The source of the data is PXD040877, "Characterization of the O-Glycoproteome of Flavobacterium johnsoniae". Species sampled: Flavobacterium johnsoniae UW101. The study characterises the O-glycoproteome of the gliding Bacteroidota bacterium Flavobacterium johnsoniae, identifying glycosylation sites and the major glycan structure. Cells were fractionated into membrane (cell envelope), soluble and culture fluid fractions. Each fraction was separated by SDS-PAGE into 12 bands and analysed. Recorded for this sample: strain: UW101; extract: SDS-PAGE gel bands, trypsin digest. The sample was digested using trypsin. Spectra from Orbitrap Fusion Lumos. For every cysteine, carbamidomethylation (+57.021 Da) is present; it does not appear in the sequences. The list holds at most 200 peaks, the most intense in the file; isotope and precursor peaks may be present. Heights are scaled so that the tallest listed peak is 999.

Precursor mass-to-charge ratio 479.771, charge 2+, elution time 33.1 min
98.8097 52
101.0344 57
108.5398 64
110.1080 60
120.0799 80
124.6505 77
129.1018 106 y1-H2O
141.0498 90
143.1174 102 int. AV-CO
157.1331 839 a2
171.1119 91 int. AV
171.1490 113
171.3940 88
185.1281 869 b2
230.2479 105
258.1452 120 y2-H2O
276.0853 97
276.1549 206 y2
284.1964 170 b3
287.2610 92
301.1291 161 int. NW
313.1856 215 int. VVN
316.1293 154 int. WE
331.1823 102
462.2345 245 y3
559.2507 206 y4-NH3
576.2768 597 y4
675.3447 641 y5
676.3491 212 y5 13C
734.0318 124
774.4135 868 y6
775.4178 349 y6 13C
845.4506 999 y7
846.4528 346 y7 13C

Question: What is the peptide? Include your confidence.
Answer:
#1 IAVVNWEK (99%)

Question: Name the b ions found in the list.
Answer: b2 and b3.